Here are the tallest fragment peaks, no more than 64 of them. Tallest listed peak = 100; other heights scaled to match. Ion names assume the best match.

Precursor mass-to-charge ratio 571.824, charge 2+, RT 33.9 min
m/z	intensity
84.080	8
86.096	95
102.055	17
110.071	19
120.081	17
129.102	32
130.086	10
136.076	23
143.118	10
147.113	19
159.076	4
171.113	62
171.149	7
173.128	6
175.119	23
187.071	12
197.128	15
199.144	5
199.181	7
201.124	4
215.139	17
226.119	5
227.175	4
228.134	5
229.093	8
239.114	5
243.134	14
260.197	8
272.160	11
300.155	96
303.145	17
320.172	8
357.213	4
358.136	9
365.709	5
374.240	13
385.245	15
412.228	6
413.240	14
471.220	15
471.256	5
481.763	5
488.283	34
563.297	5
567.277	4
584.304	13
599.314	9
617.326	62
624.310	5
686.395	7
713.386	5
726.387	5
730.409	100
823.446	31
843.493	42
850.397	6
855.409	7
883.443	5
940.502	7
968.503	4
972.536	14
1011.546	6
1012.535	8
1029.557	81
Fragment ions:
- y1, 147.113
- y2, 260.197
- y3, 374.240
- y4, 488.283
- y5, 617.326
- y6, 730.409
- y6++, 365.709
- y7, 843.493
- y8, 972.536
- y9, 1029.557
- b2, 171.113
- b3, 300.155
- b4, 413.240
- y1-H2O, 129.102
- y1-NH3, 130.086
- y3-NH3, 357.213
- y4-NH3, 471.256
- y5-H2O, 599.314
- y6-NH3, 713.386
- y9-H2O, 1011.546
- y9-NH3, 1012.535
- a2, 143.118
- a3, 272.160
- a4, 385.245
- internal-GE-CO, 159.076
- internal-GE, 187.071
- internal-II-CO, 199.181
- internal-EI-CO, 215.139
- internal-II, 227.175
- internal-NI, 228.134
- internal-NN, 229.093
- internal-EI, 243.134
- internal-ENN, 358.136
- internal-IENN, 471.220
- immonium K-NH3, 84.080
- immonium L/I, 86.096
- immonium E, 102.055
Best match: IGEIIENNIK, probability 99%
Modified residues: none; Theoretical neutral mass: 1141.6343 Da; Observed mass: 1141.633 Da

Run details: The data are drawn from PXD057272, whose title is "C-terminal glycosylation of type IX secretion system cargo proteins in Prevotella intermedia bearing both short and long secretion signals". The specimen is from Prevotella intermedia ATCC 25611 = DSM 20706. Conditions of this sample: strain: ATCC 25611; medium: brain-heart infusion and tryptic soy broth with hemin, vitamin K and cysteine; time: 24 h growth. Proteolytic enzyme: trypsin. Mass spectrometer used: Orbitrap Fusion Lumos.